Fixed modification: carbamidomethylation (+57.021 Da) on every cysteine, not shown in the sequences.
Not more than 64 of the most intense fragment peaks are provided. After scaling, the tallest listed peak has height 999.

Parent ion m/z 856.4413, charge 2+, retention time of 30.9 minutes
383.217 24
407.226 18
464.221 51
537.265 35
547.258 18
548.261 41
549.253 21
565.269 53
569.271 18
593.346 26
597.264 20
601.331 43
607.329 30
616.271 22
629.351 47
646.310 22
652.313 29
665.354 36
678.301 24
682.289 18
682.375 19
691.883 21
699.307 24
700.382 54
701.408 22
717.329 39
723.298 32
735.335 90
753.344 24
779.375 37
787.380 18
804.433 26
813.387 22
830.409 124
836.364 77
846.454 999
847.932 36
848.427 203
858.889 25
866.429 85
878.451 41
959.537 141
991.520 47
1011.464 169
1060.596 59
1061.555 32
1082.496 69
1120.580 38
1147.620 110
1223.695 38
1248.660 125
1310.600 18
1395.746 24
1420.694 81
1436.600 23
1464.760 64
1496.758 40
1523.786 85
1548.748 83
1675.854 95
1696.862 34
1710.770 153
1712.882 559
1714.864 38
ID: STQFTSTIPAASIMTR 0.99
Calculated monoisotopic mass: 1710.8611 Da | Cleavages seen: 8 of 15 | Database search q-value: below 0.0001 | Residues whose order the peaks leave open: S1-T2, P9-A11, S12-R16
Explained peaks:
383.217 24 none
407.226 18 none
464.221 51 b4
537.265 35 none
547.258 18 b5-H2O
548.261 41 none
549.253 21 none
565.269 53 b5
569.271 18 none
593.346 26 none
597.264 20 none
601.331 43 none
607.329 30 y5
616.271 22 none
629.351 47 none
646.310 22 none
652.313 29 none
665.354 36 none
678.301 24 none
682.289 18 none
682.375 19 none
691.883 21 none
699.307 24 none
700.382 54 none
701.408 22 none
717.329 39 none
723.298 32 none
735.335 90 b7-H2O
753.344 24 b7
779.375 37 none
787.380 18 none
804.433 26 none
813.387 22 none
830.409 124 none
836.364 77 none
846.454 999 y8
847.932 36 parent-NH3^2
848.427 203 b8-H2O
858.889 25 none
866.429 85 b8
878.451 41 none
959.537 141 y9
991.520 47 none
1011.464 169 none
1060.596 59 y10
1061.555 32 none
1082.496 69 none
1120.580 38 none
1147.620 110 y11
1223.695 38 none
1248.660 125 y12
1310.600 18 none
1395.746 24 y13
1420.694 81 none
1436.600 23 none
1464.760 64 none
1496.758 40 none
1523.786 85 y14
1548.748 83 none
1675.854 95 none
1696.862 34 none
1710.770 153 none
1712.882 559 none
1714.864 38 none

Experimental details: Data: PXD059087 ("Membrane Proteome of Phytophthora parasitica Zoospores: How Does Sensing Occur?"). The sample derives from Phytophthora nicotianae. The study asks which membrane proteins of Phytophthora parasitica zoospores could mediate environmental sensing, and whether they are polarized between flagella and cell body. Flagella and cell bodies were separated by vortexing, enriched for membrane proteins, gel-fractionated into bands and analysed by label-free LC-MS/MS in four biological replicates per fraction. The sample: material: zoospore flagella membrane fraction; time: zoospore stage; medium: V8 liquid medium, then 2% water agar for 7 days, zoospores released in water; extract: membrane-enriched (Mem-PER), SDS-PAGE gel band in-gel tryptic digest. Digestion of the proteins employed trypsin. Measurements were performed with timsTOF Pro as the instrument.